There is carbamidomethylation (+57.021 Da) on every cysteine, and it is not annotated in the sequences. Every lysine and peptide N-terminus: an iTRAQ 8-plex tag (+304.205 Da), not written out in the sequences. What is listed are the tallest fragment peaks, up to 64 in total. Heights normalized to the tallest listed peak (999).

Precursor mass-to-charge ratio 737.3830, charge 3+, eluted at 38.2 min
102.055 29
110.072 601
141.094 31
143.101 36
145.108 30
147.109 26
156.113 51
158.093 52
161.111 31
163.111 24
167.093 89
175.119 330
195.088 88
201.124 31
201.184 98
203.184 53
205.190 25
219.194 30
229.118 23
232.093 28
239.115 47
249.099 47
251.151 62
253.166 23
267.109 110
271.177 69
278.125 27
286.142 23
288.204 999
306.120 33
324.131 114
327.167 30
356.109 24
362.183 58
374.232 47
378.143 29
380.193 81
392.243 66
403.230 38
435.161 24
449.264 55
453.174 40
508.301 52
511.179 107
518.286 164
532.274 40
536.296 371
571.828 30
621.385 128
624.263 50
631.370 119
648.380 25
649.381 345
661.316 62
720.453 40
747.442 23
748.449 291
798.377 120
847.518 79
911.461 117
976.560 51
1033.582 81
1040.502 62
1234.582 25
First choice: SGSIVVEGHELHEEDIR
How sure: 99%
Modifications: only the fixed ones
Molecular formula: C87[13C]7H152N27[15N]O33
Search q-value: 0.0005
Protein: Isoleucine--tRNA ligase, cytoplasmic (Iars1, F1LS86)
Precursor neutral mass: 2209.127 Da
What each peak is: y2 = 288.20; Imm-H = 110.07; b3 = 536.30; b4 = 649.38; y1 = 175.12; b5 = 748.45; b3-H2O = 518.29; a4 = 621.39; y6 = 798.38; b4-H2O = 631.37; y7 = 911.46; internal-EGH = 324.13; internal-HE = 267.11; internal-HEED = 511.18; internal-GH-CO = 167.09; internal-GH = 195.09; b8 = 1033.58; internal-HEL = 380.19; b6 = 847.52; y2-NH3 = 271.18; b1 = 392.24; y5 = 661.32; internal-LH = 251.15; y8 = 1040.50; internal-HEL-H2O = 362.18; b2 = 449.26; a3 = 508.30; y1-NH3 = 158.09; b7 = 976.56; internal-HE-CO = 239.12; internal-HE-H2O = 249.10; y4 = 532.27; internal-EGHE = 453.17; a5 = 720.45; y3 = 403.23; internal-EGH-H2O = 306.12; internal-SI = 201.12; Imm-E = 102.06; y10 = 1234.58; internal-VE = 229.12; internal-VEG = 286.14

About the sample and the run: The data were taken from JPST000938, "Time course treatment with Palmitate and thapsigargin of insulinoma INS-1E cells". The sample was sourced from Rattus rattus. Conditions of this sample: material: INS-1E insulinoma cells; strain: INS-1E. Proteins were digested with trypsin. These are HCD spectra acquired on LTQ Orbitrap Velos.